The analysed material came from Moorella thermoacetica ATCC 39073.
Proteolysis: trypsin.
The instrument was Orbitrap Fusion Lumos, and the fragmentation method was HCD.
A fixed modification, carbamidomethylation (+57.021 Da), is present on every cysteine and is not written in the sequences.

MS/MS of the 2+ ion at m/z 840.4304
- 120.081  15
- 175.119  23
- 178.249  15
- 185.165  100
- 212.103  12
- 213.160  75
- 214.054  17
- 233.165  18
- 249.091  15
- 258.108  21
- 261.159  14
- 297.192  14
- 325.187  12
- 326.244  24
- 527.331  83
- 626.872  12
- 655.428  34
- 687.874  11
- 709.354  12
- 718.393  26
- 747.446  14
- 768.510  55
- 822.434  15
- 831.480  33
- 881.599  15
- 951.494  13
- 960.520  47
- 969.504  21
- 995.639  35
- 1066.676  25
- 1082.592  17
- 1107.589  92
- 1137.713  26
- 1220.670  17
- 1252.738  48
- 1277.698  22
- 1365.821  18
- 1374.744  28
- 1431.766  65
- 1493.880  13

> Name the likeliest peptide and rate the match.
TM(ox)GPGLFEIMELLGR
ID confidence: secure, 99%

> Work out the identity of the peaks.
120.081 (imm. F), 175.119 (y1), 212.103 (int GPG), 249.091 (b2), 325.187 (int GPGL), 687.874 (y12^2), 718.393 (y6), 831.480 (y7), 960.520 (y8), 1107.589 (y9), 1220.670 (y10), 1277.698 (y11), 1374.744 (y12), 1431.766 (y13)

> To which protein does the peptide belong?
Glutamate--tRNA ligase (gltX, Q2RJE3), residues 457 to 471 (other genes whose proteins hold it: 1).

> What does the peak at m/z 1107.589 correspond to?
That peak, m/z 1107.589, is y9: the last 9 residues (FEIMELLGR), charge 1+.